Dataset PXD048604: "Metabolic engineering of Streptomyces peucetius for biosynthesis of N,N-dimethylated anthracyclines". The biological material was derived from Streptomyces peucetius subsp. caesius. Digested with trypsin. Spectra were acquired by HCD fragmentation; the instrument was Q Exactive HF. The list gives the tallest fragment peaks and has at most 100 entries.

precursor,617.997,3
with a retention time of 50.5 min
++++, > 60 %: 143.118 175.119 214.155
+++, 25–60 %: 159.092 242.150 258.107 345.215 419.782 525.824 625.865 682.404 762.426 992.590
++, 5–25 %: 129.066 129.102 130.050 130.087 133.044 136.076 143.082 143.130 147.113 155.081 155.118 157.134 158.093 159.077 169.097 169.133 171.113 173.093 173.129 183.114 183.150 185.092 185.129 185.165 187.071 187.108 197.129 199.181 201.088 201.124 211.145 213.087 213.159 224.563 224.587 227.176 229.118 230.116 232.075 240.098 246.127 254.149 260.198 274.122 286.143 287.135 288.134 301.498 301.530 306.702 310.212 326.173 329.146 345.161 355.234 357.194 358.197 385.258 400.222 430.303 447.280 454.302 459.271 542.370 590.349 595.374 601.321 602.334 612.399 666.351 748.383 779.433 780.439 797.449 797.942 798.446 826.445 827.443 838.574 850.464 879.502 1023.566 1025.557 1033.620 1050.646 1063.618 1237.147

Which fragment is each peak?
175.119  y1
525.824  y9++
625.865  y11++
762.426  y13++
258.107  b3
419.782  y7++
682.404  y12++
129.066  b2
612.399  y5
326.173  internal PDI
306.702  y5++
798.446  y14++ isotope
797.942  y14++
345.161  internal AC[Carbamidomethyl]L
590.349  y10++
1050.646  y9
158.093  y1-NH3
595.374  y5-NH3
329.146  b4
1033.620  y9-NH3
230.116  a3
838.574  y7
133.044  immonium C(cam)
240.098  b3-H2O

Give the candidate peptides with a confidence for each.
AGEAC[Carbamidomethyl]LAEPDILPALRR - high